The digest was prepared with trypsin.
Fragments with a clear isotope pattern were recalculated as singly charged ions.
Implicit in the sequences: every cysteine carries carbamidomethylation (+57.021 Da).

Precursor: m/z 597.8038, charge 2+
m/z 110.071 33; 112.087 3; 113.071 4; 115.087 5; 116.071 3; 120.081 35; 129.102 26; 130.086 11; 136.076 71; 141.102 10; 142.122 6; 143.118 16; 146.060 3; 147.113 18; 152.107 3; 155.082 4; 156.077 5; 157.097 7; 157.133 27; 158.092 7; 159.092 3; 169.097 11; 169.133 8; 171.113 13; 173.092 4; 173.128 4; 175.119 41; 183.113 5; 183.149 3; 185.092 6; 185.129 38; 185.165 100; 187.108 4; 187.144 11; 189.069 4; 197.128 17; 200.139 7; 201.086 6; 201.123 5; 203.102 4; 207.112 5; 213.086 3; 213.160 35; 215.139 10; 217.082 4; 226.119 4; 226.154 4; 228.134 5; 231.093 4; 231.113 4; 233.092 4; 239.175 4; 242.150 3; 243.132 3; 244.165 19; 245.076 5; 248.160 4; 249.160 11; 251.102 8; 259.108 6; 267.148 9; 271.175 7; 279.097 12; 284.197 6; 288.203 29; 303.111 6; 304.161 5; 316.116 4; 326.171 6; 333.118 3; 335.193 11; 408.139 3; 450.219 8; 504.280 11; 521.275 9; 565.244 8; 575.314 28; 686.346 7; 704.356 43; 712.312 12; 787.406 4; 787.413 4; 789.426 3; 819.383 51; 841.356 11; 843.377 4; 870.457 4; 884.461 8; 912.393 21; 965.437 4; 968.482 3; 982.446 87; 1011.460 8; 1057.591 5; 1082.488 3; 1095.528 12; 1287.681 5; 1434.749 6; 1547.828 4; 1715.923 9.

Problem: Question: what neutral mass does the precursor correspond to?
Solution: 1193.593 Da; that is (m/z − 1.00728) times 2.

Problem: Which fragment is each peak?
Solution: 112.087: immonium R-NH3; 136.076: immonium Y; 158.092: y1-NH3; 173.092: internal EA-CO; 175.119: y1; 185.165: a2; 201.086: internal EA; 213.160: b2; 215.139: internal EL-CO; 217.082: internal SE; 243.132: internal EL; 245.076: internal DE; 251.102: internal YD-CO; 271.175: y2-NH3; 279.097: internal YD; 288.203: y2; 316.116: internal DEA; 408.139: internal YDE; 504.280: y4; 575.314: y5; 686.346: y6-H2O; 704.356: y6; 819.383: y7; 982.446: y8; 1095.528: y9

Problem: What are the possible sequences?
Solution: {"VLYDEASELR": "99%"}

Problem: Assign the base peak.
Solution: m/z 185.165 is assigned as a2, that is, the first 2 residues (VL), charge 1+, minus CO.

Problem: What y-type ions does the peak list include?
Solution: y1, y2, y4, y5, y6, y7, y8 and y9.

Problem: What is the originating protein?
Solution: Laminin subunit alpha-2 isoform X1 (LOC118273145, A0A9R0ETU8, Spodoptera frugiperda), residues 2052 to 2061; the same sequence is also encoded elsewhere (other genes: 2).

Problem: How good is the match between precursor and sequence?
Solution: The calculated m/z is 597.8037, so the error is +0.2 ppm.